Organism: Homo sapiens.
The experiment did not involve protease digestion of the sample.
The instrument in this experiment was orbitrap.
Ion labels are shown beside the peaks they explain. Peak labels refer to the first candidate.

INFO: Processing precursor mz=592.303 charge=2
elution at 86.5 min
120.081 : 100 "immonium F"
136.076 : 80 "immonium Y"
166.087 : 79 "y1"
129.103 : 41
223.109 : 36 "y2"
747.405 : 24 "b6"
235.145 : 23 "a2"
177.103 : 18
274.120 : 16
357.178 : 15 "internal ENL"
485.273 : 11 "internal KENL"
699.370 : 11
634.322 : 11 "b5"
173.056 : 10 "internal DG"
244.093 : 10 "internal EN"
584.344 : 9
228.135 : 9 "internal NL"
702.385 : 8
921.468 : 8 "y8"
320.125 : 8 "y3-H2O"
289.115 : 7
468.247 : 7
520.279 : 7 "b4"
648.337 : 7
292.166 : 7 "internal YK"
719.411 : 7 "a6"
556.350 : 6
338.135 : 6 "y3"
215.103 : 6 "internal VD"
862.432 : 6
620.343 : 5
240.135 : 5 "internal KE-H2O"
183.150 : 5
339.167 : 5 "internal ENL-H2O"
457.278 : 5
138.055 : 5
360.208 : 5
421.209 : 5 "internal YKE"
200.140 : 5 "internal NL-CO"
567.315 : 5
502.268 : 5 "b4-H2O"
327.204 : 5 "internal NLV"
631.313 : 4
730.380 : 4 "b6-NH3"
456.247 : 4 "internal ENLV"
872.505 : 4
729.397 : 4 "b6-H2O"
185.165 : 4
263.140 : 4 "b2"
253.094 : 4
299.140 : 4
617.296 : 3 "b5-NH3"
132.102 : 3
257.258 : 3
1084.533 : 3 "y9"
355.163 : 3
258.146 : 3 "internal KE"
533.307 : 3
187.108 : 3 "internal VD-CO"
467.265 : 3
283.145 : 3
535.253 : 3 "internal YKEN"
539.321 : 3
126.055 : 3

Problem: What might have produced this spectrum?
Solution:
1. VYKENLVDGF (prob. 0.99)

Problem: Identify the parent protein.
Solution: Negative elongation factor E (NELFE, P18615), residues 371 to 380.